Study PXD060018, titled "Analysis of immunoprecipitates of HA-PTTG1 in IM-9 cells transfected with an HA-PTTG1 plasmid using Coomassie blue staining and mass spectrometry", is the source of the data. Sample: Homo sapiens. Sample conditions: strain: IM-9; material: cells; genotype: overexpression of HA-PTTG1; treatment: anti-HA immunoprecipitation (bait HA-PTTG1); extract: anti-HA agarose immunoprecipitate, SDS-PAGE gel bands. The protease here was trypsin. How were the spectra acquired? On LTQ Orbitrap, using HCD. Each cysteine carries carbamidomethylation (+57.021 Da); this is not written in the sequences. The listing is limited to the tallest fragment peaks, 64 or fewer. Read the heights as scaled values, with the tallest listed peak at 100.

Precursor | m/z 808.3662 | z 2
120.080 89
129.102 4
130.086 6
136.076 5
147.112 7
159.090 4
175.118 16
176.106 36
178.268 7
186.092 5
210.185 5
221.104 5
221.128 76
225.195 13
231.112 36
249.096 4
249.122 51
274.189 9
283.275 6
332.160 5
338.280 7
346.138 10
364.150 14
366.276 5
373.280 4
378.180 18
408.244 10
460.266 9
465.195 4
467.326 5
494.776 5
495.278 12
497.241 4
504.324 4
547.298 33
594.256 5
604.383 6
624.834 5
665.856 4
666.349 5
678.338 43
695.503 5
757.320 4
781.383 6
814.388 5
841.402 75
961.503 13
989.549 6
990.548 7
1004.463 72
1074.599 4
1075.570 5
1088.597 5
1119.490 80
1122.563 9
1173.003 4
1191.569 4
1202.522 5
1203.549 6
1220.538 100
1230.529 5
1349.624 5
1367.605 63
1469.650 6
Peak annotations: 175.118 y1, 274.189 y2, 460.266 y3, 547.298 y4, 678.338 y5, 841.402 y6, 1004.463 y7, 1119.490 y8, 1220.538 y9, 1367.605 y10, 249.122 b2, 497.241 b4, 1202.522 y9-H2O, 231.112 b2-H2O, 378.180 b3-H2O, 594.256 b5-H2O, 757.320 b6-H2O, 221.128 a2, 346.138 int(FTD-H2O), 364.150 int(FTD), 465.195 int(TFTD), 120.080 imm(F), 136.076 imm(Y), 159.090 imm(W)
Proposed sequence: FTFTDYYMSWVR (prob. 99%)
Precursor mass error: +0.1 ppm | Cleavages seen: 10 of 11 | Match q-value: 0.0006 | Cleavage: one end was not made by the enzyme | Order not shown by the fragments: F1-T2